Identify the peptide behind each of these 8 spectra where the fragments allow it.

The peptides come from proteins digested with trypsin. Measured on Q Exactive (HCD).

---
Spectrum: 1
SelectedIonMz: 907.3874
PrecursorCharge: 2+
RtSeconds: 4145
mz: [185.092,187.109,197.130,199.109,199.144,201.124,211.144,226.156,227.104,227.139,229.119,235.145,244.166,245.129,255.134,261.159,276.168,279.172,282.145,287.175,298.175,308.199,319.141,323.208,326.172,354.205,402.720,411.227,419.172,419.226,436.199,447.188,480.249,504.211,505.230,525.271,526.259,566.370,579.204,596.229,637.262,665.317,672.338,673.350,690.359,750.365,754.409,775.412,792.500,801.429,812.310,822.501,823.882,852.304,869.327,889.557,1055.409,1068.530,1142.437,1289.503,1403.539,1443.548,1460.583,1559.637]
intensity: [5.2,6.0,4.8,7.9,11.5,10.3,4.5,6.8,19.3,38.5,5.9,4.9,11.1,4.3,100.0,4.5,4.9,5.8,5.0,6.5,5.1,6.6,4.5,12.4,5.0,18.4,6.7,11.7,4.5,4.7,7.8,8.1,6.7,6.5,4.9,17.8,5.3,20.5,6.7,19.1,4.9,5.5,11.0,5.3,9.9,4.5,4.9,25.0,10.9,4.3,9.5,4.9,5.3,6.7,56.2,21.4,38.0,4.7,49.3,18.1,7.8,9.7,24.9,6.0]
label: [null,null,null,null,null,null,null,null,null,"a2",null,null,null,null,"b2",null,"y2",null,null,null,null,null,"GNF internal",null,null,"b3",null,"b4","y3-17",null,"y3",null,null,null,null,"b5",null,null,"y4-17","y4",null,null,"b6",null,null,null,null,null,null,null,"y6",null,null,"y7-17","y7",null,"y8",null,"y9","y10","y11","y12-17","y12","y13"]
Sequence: (+26.02)-LDVGNFSWGSEC(+57.02)C(+57.02)TR
Certainty: 90%

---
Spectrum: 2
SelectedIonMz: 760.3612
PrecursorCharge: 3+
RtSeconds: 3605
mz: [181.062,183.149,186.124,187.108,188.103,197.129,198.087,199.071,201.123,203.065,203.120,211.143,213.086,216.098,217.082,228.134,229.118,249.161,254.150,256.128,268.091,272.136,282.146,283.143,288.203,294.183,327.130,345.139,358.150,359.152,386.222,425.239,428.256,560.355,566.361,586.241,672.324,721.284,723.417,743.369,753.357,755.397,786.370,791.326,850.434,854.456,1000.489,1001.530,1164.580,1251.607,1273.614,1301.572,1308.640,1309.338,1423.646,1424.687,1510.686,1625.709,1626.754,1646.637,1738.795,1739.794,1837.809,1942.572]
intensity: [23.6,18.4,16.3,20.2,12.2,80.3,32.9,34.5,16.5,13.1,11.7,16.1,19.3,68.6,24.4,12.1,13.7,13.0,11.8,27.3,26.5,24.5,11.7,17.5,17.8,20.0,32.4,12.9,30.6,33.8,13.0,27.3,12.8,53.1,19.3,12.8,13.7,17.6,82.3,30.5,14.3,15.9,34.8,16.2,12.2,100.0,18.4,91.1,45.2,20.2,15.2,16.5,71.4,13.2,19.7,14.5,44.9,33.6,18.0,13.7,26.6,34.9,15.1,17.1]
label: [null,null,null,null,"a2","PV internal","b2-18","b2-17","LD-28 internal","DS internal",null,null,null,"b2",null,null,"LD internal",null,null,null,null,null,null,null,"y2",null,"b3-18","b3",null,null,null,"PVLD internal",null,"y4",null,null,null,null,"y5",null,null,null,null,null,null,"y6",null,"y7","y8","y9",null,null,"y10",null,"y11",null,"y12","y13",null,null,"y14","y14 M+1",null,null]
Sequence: NTEPVLDSDGSYFMYSK(+57.02)LR
Certainty: 75%
Alternatives: something unlisted, 25%

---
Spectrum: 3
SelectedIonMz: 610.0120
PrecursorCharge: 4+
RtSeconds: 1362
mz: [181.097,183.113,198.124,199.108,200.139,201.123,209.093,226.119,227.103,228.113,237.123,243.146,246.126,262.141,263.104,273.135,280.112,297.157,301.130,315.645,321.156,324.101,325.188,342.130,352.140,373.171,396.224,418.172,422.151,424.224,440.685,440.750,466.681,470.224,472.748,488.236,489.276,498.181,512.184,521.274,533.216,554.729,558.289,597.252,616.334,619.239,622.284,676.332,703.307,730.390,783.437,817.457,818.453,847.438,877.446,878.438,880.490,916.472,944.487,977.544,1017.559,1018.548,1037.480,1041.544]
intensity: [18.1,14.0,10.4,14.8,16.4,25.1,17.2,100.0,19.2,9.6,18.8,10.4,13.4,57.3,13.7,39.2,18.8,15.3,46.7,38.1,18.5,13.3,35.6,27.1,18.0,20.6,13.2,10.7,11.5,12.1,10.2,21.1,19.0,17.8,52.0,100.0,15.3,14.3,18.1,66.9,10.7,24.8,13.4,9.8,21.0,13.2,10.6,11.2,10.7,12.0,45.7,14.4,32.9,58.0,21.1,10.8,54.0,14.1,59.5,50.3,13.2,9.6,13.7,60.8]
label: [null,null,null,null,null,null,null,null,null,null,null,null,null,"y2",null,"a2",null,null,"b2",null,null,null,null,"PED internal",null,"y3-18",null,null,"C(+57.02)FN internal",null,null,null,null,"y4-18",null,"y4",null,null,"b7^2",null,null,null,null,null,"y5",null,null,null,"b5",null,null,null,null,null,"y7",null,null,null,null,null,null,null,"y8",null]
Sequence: HYC(+57.02)GK(+57.02)C(+57.02)C(+57.02)LTYC(+57.02)FNKPEDK
Certainty: 70%
Alternatives: something unlisted, 30%

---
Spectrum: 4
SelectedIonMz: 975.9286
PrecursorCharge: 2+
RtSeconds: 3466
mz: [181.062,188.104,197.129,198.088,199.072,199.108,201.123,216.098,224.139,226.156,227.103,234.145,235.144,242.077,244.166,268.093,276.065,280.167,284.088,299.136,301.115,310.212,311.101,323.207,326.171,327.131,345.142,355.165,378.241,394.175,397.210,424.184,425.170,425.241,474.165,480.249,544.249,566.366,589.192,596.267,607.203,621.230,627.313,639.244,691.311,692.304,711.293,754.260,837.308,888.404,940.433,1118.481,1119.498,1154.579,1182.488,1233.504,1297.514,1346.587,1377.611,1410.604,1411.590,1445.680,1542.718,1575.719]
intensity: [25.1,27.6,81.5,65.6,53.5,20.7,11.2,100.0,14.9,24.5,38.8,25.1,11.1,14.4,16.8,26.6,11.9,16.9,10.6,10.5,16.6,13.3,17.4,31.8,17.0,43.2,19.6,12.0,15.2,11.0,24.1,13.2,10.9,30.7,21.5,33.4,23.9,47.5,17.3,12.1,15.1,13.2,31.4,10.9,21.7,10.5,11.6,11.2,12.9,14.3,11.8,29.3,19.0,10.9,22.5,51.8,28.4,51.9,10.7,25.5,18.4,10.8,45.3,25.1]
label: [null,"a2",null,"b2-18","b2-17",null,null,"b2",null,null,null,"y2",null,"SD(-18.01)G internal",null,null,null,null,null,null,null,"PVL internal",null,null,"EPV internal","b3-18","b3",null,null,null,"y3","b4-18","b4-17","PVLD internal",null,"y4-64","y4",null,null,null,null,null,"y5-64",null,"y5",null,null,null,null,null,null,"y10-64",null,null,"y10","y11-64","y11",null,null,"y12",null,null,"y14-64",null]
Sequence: NTEPVLDSD(-18.01)GSYFM(+15.99)YSK
Certainty: 55%
Alternatives: NTEPVLDS(-18.01)DGSYFM(+15.99)YSK, 15%; NTEPVLDSDGS(-18.01)YFM(+15.99)YSK, 15%; something unlisted, 15%

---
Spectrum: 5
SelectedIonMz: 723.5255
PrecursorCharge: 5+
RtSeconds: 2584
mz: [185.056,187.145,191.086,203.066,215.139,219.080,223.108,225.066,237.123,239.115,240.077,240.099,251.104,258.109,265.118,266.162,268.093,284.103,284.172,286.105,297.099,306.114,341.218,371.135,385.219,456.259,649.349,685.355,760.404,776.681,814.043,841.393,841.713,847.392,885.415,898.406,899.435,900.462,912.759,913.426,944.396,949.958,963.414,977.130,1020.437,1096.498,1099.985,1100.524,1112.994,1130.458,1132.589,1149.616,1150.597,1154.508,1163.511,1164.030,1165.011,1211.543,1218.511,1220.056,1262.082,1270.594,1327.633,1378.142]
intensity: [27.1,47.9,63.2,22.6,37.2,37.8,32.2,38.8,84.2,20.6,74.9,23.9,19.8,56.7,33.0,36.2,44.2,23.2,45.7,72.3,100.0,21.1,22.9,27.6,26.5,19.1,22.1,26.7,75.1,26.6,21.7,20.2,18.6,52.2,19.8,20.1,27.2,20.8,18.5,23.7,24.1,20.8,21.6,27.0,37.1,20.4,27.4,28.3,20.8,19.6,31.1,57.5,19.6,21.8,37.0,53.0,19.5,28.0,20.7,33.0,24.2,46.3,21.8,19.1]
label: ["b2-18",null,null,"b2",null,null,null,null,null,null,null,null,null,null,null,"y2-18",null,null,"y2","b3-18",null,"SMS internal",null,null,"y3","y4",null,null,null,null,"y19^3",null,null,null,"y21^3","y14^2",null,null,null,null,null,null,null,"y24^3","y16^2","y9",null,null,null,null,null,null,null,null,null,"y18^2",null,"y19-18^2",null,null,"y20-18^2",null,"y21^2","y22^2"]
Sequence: DSTYSMSSTLTLTK(+58.01)DEYERHNSYTC(+57.02)EATHK
Certainty: 35%
Alternatives: something unlisted, 65%

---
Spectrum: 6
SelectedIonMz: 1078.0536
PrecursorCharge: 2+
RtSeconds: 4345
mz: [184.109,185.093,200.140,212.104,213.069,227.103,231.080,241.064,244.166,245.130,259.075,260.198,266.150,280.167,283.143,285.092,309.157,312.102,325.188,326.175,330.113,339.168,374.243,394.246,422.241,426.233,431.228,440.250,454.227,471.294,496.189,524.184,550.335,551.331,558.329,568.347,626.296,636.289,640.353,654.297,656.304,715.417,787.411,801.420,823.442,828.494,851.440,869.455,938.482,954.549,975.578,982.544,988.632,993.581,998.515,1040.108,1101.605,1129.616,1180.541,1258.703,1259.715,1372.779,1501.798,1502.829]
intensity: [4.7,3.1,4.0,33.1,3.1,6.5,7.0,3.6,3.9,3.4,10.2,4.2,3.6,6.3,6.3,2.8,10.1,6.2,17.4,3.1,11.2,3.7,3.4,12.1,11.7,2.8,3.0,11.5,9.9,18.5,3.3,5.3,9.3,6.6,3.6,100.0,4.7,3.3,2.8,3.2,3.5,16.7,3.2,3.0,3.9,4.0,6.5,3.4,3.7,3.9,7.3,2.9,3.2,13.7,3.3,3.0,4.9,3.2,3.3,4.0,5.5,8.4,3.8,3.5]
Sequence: unidentified

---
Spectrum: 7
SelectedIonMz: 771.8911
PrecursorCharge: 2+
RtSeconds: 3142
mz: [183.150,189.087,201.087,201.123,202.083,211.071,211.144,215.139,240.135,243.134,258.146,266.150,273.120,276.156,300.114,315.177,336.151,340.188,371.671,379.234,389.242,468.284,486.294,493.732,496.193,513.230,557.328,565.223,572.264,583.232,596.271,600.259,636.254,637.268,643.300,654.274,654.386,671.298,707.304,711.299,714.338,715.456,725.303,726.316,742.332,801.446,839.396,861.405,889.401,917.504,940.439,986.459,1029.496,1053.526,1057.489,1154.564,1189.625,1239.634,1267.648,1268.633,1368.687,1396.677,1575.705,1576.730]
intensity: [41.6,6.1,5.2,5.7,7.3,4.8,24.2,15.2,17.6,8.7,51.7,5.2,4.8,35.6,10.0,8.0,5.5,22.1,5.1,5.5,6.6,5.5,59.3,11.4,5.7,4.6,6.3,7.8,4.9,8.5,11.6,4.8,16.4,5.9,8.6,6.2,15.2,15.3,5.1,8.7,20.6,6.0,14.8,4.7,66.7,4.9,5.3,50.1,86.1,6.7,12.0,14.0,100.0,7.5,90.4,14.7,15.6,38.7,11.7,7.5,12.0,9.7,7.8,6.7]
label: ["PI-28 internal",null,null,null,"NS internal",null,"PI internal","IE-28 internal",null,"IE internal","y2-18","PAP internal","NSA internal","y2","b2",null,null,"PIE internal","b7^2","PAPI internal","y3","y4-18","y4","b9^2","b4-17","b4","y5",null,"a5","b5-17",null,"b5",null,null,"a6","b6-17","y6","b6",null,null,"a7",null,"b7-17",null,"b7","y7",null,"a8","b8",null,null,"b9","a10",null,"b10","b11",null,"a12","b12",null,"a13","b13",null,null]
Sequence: C(+39.99)RVNSAAFPAPIEK
Certainty: 75%
Alternatives: something unlisted, 25%

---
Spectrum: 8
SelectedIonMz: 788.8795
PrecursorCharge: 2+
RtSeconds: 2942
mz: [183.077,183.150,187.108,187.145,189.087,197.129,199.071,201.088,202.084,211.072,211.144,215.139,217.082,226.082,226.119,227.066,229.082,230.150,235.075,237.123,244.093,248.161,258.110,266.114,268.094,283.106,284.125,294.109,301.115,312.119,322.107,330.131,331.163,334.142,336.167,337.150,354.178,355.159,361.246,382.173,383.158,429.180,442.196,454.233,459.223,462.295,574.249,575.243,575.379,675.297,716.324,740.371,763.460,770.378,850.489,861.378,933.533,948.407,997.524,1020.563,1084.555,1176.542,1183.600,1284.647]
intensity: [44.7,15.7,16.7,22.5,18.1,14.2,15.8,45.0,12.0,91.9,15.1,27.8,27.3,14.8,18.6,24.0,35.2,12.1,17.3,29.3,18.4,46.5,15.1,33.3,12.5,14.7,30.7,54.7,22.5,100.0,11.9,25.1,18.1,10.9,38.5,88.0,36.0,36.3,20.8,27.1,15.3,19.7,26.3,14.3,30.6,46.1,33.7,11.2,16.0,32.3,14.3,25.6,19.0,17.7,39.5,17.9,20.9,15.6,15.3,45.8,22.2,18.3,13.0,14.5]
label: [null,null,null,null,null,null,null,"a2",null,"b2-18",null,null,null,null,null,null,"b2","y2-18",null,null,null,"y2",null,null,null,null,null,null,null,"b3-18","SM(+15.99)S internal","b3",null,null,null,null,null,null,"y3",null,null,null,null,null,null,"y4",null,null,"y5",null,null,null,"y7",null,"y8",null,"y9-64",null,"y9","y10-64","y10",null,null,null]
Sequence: (+26.02)-DSTYSM(+15.99)SSTLTLTK
Certainty: 85%
Alternatives: something unlisted, 15%